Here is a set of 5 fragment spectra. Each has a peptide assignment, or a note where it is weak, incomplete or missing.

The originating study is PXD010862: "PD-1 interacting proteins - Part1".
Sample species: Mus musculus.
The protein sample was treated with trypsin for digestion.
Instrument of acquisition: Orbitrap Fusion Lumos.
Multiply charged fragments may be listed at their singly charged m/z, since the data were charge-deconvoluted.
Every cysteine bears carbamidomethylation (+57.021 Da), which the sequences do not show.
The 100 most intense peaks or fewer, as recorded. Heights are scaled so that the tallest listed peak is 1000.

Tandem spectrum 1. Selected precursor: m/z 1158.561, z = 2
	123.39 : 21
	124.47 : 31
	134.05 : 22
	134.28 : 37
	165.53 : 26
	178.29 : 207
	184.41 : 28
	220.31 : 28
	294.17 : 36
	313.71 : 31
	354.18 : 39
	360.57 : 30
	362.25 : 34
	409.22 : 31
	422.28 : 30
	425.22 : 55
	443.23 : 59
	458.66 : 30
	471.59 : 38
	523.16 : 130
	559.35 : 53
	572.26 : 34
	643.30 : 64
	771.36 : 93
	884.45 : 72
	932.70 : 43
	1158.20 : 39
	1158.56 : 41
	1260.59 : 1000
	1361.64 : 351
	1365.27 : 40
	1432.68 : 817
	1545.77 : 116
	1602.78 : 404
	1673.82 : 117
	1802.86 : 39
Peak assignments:
mz,ion
559.35,y5+
1260.59,y12+
1361.64,y13+ +T
1432.68,y14+ +A
1545.77,y15+ +I
1602.78,y16+ +G
1673.82,y17+ +A
1802.86,y18+ +E
443.23,b6+
643.30,b8+ +AE
771.36,b10+ +AG
884.45,b11+ +I
354.18,b5-H2O+
425.22,b6-H2O+
1158.56,parent++
Suggested sequence: AAAASAAEAGIATPGTEDSDDALLK 90%
Mods: none
Bonds covered: 9 of 24
Protein match: 26S proteasome non-ATPase regulatory subunit 4 (Psmd4, O35226)
Residues: 238-262

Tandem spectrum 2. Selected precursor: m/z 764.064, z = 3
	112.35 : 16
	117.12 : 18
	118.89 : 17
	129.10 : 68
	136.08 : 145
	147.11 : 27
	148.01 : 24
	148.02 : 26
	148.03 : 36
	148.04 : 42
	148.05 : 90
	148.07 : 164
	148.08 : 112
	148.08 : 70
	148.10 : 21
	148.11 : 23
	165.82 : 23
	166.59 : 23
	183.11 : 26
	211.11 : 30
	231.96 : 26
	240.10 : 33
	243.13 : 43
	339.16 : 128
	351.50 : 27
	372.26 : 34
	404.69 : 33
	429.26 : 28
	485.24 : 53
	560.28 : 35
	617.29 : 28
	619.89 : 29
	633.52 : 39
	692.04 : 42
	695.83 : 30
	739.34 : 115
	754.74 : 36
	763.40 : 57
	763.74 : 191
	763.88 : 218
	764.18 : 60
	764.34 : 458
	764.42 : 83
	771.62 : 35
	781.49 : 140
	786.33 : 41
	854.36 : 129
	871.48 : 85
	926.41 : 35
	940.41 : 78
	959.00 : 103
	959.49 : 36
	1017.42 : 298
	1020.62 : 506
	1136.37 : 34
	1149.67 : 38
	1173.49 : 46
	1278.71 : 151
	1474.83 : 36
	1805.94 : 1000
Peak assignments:
mz,ion
147.11,y1+ +K
372.26,y3+ +PK
781.49,y7+
1020.62,y10+ +PAA
1149.67,y11+ +E
1278.71,y12+ +E
1474.83,y14+ +PV
1805.94,y17+ +PSM(ox)
485.24,b4+
129.10,y1-H2O+
211.11,b2-H2O+
339.16,b3-H2O+
Suggested sequence: EVQQPSM(ox)PVEEPAAPAQLPKK 90%
Mods: oxidation on M7
Bonds covered: 8 of 20
Protein match: Hematopoietic lineage cell-specific protein (Hcls1, P49710)
Residues: 277-297

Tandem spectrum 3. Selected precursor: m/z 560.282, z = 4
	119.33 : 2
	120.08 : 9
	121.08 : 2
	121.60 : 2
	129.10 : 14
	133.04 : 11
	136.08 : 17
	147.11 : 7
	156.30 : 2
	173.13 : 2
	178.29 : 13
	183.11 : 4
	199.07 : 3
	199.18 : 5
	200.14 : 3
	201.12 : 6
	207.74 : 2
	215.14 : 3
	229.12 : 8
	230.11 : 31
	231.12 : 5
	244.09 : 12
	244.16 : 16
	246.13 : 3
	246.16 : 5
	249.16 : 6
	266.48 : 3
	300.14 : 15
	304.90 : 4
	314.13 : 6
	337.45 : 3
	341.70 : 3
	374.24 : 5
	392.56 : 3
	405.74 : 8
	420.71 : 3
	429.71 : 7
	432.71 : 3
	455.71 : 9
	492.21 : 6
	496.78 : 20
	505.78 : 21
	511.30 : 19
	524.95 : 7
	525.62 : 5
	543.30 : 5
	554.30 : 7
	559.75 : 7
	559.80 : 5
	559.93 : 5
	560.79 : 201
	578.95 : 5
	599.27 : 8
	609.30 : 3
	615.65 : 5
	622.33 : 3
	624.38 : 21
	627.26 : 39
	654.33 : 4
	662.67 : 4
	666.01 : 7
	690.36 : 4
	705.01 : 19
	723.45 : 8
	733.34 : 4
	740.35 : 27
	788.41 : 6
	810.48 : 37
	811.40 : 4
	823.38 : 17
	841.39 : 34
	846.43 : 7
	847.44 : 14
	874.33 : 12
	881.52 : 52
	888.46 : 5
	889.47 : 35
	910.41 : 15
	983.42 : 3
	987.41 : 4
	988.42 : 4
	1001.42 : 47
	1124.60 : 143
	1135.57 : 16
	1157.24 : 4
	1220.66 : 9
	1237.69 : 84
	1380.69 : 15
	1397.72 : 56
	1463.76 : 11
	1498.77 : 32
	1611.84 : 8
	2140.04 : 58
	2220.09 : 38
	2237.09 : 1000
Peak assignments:
mz,ion
147.11,y1+ +K
244.16,y2+ +P
622.33,y13++
1397.72,y15+ +GP
1498.77,y16+ +T
740.35,b8+
841.39,b9+ +T
129.10,y1-H2O+
1380.69,y15-NH3+
690.36,y15-H2O++
823.38,b9-H2O+
733.34,b16-NH3++
Suggested sequence: GDKGEVGPTGPEGLMGSTGPLGPK 60%; or anything else 40%

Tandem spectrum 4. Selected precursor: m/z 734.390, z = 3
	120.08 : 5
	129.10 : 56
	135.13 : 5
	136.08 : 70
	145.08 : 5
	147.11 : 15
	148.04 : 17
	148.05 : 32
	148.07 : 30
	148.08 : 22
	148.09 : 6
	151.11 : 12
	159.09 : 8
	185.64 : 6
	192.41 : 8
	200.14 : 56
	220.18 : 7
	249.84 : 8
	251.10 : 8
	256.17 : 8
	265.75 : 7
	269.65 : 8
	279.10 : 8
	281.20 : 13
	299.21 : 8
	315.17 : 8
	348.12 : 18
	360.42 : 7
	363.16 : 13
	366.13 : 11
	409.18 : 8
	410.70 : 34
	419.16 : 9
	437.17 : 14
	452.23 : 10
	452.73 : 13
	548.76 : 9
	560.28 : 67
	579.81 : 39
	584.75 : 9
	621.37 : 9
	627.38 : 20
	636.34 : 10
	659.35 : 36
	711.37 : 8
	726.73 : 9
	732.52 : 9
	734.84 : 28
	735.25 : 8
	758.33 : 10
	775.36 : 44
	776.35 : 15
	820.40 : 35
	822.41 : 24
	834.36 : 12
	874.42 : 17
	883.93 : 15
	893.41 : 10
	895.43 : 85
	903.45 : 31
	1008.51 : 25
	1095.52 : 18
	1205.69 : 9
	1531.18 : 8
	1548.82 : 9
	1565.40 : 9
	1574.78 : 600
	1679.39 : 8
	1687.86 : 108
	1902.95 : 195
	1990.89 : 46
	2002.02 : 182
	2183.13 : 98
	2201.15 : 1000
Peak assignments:
mz,ion
775.36,y7+
903.45,y8+ +K
452.23,y8++
579.81,y11++ +GVV
1574.78,y15+
1687.86,y16+ +I
1902.95,y18+ +NT
2002.02,y19+ +V
200.14,b2+ +AK
299.21,b3+ +V
627.38,b6+ +NTI
758.33,y7-NH3+
281.20,b3-H2O+
2201.15,parent+
256.17,internal GVV
315.17,internal VNT
120.08,immonium F
Suggested sequence: AKVNTIPGFDGVVKDADEAVR 90%
Mods: none
Bonds covered: 7 of 20
Protein match: Propionyl-CoA carboxylase alpha chain, mitochondrial (Pcca, Q91ZA3)
Residues: 183-203

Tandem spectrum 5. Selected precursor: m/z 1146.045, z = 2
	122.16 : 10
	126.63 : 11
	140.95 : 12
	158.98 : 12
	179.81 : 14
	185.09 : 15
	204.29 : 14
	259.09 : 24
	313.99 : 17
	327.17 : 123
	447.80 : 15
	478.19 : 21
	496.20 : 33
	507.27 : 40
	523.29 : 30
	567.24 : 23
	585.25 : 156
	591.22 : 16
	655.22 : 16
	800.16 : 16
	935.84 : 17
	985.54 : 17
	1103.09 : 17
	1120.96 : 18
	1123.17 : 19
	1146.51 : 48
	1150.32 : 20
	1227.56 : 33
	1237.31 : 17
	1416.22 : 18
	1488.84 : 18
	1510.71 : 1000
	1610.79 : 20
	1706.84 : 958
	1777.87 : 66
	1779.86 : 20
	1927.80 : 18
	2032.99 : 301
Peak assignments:
mz,ion
507.27,y4+
1227.56,y10+
1510.71,y13+ +PSV
1706.84,y15+ +PV
1777.87,y16+ +A
2032.99,y19+ +PSA
259.09,b2+ +EE
585.25,b6+
496.20,b5-H2O+
567.24,b6-H2O+
185.09,internal PS
327.17,internal PSAA
523.29,internal PSAAPV
Suggested sequence: EEPSAAPVPSVAYEELDFQGR 90%
Mods: none
Bonds covered: 6 of 20
Protein match: Programmed cell death protein 1 (Pdcd1, Q02242)
Residues: 213-233